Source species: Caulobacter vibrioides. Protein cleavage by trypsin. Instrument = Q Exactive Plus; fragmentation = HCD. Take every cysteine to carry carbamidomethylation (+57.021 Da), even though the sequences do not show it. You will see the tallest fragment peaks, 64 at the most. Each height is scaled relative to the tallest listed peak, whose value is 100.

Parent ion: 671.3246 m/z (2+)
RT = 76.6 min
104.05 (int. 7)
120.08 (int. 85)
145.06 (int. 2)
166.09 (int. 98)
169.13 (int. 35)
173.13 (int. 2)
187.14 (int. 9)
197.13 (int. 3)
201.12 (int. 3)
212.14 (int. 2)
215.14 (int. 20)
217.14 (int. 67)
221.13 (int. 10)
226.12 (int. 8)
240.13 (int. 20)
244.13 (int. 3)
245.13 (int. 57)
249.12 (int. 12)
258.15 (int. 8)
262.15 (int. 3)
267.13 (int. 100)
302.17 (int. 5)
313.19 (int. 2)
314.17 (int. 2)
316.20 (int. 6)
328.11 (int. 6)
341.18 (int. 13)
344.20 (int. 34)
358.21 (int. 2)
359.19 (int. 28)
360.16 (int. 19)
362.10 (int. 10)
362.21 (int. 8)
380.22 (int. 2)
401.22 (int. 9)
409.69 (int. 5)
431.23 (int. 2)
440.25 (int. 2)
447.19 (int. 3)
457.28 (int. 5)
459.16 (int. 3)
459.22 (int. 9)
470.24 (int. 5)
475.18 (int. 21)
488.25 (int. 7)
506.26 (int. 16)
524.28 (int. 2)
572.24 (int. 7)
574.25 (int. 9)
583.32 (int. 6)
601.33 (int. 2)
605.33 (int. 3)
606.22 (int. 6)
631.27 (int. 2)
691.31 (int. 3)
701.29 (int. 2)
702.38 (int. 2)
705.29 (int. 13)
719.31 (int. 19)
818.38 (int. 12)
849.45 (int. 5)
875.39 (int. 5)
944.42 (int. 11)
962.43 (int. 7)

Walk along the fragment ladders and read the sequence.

In neutral form, the 2+ precursor at m/z 671.3246 has a mass of 1340.635 Da.

y series from the C-terminal end, starting value H2O + H+ (19.018):
y1 166.09: +147.07 = F
y2 267.13: +101.04 = T
y3 380.22: +113.09 = L/I
y5 524.28: +144.06 = a mass that would fit G + S
Spacing between the final y ion and MH+: 817.36 = a gap that this step does not resolve

b ions: N-terminus first, starting mass one proton (1.007):
b2 245.13: +244.12 = a mass that would fit F + P, or L/I + M
b3 360.16: +115.03 = D
b4 475.18: +115.02 = D
b5 572.24: +97.06 = P
b6 719.31: +147.07 = F
b7 818.38: +99.07 = V
b8 875.39: +57.01 = G
b9 962.43: +87.04 = S
What remains between the final b ion and the whole peptide (MH+, less water)? 361.20 = a gap that this step does not resolve

Together the steps give (244.12 Da)DDPFVGSLTF, with each open stretch written as its mass. Read L as L or I.

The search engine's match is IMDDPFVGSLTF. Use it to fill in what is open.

- IM: calculated 244.125, observed 244.12
Its calculated mass is 1340.632 Da, and the precursor gives 1340.635.

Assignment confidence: very high, 99%
Peak labels: 166.09 is y1 +F, 267.13 is y2 +T, 380.22 is y3 +L, 524.28 is y5 +GS, 245.13 is b2 +IM, 360.16 is b3 +D, 475.18 is b4 +D, 572.24 is b5 +P, 719.31 is b6 +F, 818.38 is b7 +V, 875.39 is b8 +G, 962.43 is b9 +S, 249.12 is y2-H2O, 362.21 is y3-H2O, 506.26 is y5-H2O, 605.33 is y6-H2O, 849.45 is y8-H2O, 701.29 is b6-H2O, 944.42 is b9-H2O, 217.14 is a2, 447.19 is a4, 691.31 is a6, 145.06 is internal GS, 173.13 is internal SL-CO, 187.14 is internal LT-CO, 197.13 is internal LT-H2O, 201.12 is internal SL, 215.14 is internal LT, 226.12 is internal VGS-H2O, 240.13 is internal GSL-H2O, 244.13 is internal VGS, 258.15 is internal GSL, 302.17 is internal SLT, 328.11 is internal DDP, 344.20 is internal PFV, 359.19 is internal GSLT, 362.10 is internal MDD, 401.22 is internal PFVG, 459.16 is internal MDDP, 459.22 is internal DPFV, 488.25 is internal PFVGS, 601.33 is internal PFVGSL, 104.05 is imm M, 120.08 is imm F